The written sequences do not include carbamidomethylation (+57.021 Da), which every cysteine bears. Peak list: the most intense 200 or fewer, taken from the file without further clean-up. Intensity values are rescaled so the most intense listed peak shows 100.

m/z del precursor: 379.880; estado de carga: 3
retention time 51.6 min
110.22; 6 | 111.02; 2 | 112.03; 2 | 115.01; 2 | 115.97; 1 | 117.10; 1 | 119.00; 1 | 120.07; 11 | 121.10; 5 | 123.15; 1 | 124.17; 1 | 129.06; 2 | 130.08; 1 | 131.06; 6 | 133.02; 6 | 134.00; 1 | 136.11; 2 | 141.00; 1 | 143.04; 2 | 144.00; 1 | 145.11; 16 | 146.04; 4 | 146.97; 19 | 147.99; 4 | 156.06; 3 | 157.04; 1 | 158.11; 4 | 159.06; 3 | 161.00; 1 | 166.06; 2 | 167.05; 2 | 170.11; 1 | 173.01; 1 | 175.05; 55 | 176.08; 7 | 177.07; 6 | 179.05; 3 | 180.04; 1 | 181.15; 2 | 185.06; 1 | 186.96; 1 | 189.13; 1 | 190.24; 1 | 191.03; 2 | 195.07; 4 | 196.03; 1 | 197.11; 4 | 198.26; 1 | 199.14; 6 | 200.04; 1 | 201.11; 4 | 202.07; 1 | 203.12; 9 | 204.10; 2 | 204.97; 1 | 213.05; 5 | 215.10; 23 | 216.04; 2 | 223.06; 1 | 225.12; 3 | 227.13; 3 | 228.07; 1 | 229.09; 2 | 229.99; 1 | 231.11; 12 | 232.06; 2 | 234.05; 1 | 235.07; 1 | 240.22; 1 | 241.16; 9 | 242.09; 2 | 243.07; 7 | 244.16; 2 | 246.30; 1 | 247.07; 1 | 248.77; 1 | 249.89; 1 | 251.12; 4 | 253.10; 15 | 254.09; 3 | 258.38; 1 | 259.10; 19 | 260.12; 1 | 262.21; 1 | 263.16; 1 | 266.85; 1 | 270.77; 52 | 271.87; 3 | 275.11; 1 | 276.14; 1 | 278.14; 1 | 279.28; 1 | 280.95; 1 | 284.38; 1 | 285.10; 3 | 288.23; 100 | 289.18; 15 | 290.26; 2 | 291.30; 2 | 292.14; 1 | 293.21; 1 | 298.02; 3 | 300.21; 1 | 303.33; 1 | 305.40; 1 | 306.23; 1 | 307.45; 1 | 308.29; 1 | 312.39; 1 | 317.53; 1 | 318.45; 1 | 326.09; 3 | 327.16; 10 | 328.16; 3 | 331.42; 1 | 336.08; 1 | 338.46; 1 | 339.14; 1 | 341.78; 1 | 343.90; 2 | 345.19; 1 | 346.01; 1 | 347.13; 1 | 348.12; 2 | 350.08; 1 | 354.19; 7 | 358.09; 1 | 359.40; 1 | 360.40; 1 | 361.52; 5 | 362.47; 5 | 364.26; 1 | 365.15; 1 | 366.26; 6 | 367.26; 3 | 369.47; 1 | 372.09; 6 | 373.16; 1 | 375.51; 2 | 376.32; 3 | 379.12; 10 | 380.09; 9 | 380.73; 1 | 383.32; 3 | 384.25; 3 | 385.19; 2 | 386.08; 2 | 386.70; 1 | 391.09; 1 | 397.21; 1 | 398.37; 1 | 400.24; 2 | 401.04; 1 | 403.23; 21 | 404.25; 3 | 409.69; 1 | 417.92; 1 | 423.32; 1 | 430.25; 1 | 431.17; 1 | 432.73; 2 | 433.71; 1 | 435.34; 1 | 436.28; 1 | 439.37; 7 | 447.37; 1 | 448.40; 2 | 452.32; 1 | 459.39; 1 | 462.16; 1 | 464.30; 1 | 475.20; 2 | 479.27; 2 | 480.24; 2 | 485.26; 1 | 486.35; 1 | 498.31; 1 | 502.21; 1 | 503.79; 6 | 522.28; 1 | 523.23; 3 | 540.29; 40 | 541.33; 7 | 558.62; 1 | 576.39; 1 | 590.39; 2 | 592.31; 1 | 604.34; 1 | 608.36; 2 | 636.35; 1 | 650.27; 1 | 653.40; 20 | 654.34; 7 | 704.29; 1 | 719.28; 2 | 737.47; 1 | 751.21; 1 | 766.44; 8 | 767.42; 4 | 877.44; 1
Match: IEELIHDLR
Match probability: 99%
Modified residues: none; Formula: C50H84N14O16; Theoretical neutral mass: 1136.6190 Da; Explained intensity: 44%; Neutral mass: 1136.618 Da
Peaks accounted for: 158.11 is y1-NH3 | 175.05 is y1 | 215.10 is a2 | 225.12 is b2-H2O | 270.77 is y4++ | 288.23 is y2 | 327.16 is y5++ | 354.19 is b3-H2O | 372.09 is b3 | 373.16 is b3 isotope | 403.23 is y3 | 404.25 is y3 isotope | 540.29 is y4 | 541.33 is y4 isotope | 653.40 is y5 | 654.34 is y5 isotope | 766.44 is y6 | 767.42 is y6 isotope

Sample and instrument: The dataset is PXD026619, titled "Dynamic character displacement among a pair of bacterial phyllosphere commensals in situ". Organisms in this study: Rhizobium sp. Leaf68 and Sphingomonas sp. Leaf257. The proteins were cleaved with trypsin. Fragmentation: HCD; instrument: Orbitrap Fusion. Fragment tolerance: 0.5 m/z.